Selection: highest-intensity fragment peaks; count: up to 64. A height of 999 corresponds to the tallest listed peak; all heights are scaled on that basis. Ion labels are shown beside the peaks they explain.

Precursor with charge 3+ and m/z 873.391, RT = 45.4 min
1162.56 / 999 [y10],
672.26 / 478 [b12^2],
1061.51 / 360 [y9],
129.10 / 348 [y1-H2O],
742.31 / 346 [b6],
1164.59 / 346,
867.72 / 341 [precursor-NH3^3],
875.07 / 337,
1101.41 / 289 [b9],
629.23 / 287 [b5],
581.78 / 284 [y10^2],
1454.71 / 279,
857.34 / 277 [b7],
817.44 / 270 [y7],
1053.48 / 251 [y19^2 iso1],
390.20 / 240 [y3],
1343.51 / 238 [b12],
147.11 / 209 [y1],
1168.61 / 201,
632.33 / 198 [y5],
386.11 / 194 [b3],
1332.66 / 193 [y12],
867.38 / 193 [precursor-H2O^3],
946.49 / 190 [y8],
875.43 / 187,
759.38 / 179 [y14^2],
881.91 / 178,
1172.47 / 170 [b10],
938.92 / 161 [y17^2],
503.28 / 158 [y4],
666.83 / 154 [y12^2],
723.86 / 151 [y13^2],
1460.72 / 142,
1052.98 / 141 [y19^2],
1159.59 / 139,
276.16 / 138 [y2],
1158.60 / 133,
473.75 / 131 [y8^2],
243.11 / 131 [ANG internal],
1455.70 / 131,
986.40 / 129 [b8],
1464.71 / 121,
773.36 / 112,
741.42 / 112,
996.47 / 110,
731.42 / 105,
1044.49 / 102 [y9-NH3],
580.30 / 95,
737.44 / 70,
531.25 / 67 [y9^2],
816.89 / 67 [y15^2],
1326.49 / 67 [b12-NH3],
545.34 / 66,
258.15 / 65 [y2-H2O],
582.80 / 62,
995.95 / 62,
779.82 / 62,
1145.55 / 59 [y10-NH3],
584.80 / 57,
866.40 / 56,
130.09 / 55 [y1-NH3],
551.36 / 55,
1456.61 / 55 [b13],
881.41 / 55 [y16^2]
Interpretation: (pyro)-QNC(cam)KDLDEDANGITDEGKEINEK, 99%
PTMs: cyclisation to pyroglutamate on the N-terminus and carbamidomethylation on C3; Monoisotopic mass: 2617.1450 Da; Matched intensity: 72%; Bonds covered: 19 of 22; Protein match: Deoxynucleotidyltransferase terminal-interacting protein 2 (DNTTIP2, Q5QJE6); Location: 294-316; Organism: Homo sapiens; Neutral mass: 2617.151 Da

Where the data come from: This sample is of Homo sapiens origin. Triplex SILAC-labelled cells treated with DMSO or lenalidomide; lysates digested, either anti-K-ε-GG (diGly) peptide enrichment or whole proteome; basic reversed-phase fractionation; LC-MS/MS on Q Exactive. Peptides were produced with trypsin as the protease. Acquired with HCD fragmentation.